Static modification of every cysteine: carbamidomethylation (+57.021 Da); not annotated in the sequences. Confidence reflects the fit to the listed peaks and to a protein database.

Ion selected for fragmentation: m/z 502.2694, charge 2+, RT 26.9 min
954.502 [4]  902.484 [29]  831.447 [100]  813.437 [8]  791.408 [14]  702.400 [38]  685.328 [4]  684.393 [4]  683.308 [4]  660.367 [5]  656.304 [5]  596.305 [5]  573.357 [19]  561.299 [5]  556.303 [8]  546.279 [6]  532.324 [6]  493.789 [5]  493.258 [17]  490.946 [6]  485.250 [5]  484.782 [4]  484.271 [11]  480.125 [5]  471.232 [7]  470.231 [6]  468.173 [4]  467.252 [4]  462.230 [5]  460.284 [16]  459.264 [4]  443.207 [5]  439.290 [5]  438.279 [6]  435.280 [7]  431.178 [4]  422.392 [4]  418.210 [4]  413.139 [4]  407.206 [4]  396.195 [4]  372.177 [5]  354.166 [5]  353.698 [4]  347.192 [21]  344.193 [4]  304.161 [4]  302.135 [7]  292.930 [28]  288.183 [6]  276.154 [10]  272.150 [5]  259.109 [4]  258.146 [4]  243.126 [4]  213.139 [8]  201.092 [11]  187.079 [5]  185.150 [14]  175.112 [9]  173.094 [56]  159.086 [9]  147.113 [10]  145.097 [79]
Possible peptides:
- TAEELLAEK	secure, 99%
PTMs: none; Elemental formula: C43H74N10O17; Intensity explained: 55%; Backbone bonds with an ion: 7 of 8; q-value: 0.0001; Species: Toxoplasma gondii; Neutral mass: 1002.524 Da
Matched peaks: 831.447 = y7+, 145.097 = a2+, 173.094 = b2+, 702.400 = y6+, 902.484 = y8+, 347.192 = y3+, 573.357 = y5+, 276.154 = y2+, 147.113 = y1+, 813.437 = y7-H2O+, 302.135 = b3+, 372.177 = int EEL, 354.166 = int EEL-H2O, 258.146 = y2-H2O+, 431.178 = b4+, 684.393 = y6-H2O+

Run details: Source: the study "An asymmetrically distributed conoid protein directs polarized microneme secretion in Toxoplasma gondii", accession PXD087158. Sample species: Toxoplasma gondii ME49. Sample details: extract: streptavidin enrichment of biotinylated proteins, in-gel tryptic digest. The enzyme used for digestion was trypsin.